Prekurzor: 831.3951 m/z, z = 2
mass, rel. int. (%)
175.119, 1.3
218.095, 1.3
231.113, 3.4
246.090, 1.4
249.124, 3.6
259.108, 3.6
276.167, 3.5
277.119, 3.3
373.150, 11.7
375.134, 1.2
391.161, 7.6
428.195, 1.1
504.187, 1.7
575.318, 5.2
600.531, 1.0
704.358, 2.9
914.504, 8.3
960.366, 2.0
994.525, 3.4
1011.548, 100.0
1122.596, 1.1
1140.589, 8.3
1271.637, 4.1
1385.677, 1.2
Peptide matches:
1) EFNMEPPLEGLETR - 99%
Formula: C72H112N18O25S; Precursor mass error: -0.6 ppm; Explained intensity: 95%; Bond coverage: 9 of 13; Protein: Pyroglutamyl-peptidase 1-like (LOC113502031, A0A7E5WGE5); Taxon: Trichoplusia ni
Fragment matches:
175.119  y1
276.167  y2
575.318  y5
704.358  y6
914.504  y8
1011.548  y9
1140.589  y10
1271.637  y11
1385.677  y12
277.119  b2
391.161  b3
994.525  y9-NH3
259.108  b2-H2O
373.150  b3-H2O
504.187  b4-H2O
249.124  a2
218.095  internal-NM-CO
246.090  internal-NM
375.134  internal-NME

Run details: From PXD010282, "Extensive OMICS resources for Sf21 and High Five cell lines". The study's record names Spodoptera frugiperda and Trichoplusia ni. Recorded for this sample: strain: High Five; material: cells; extract: tryptic peptides, high pH reversed-phase prefractionated; method: MaxQuant Andromeda peak list, HCD FTMS. Protease used: trypsin. Where isotope peaks gave a fragment's charge, it was converted to its singly charged m/z.